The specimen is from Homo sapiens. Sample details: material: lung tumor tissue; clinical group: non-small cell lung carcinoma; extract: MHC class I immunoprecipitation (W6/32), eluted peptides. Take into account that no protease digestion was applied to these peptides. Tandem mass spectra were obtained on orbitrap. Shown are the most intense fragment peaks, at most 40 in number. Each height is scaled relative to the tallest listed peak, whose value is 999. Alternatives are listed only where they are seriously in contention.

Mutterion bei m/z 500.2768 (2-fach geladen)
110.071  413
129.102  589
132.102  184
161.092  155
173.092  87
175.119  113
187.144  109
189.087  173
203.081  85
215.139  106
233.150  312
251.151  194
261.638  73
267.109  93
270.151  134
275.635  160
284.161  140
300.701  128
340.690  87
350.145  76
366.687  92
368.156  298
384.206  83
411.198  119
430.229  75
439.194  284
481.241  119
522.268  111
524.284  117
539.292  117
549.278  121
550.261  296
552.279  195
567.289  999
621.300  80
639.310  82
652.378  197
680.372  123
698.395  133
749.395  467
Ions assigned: 110.07 -> immonium H | 132.10 -> y1 | 161.09 -> ST-CO internal | 173.09 -> AT internal | 189.09 -> ST internal | 215.14 -> y2-H2O | 233.15 -> y2 | 251.15 -> HL internal | 267.11 -> EH internal | 275.64 -> b5-NH3^2 | 284.16 -> b3-NH3 | 340.69 -> b6^2 | 350.15 -> TEH-H2O internal | 368.16 -> TEH internal | 384.21 -> b7^2 | 430.23 -> b4 | 439.19 -> ATEH internal | 481.24 -> TEHL internal | 539.29 -> a5 | 549.28 -> b5-H2O | 550.26 -> b5-NH3 | 567.29 -> b5 | 652.38 -> a6 | 680.37 -> b6 | 749.40 -> b7-H2O
Candidates:
1. KATEHLSTL [99%]
Modified residues: none
Elemental formula: C43H74N12O15
Precursor error: -0.6 ppm
Explained intensity: 71%
Bond coverage: 5 of 8
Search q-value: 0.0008
Taxon: Homo sapiens
Neutral mass: 998.539 Da
Order taken from the database: K1-E4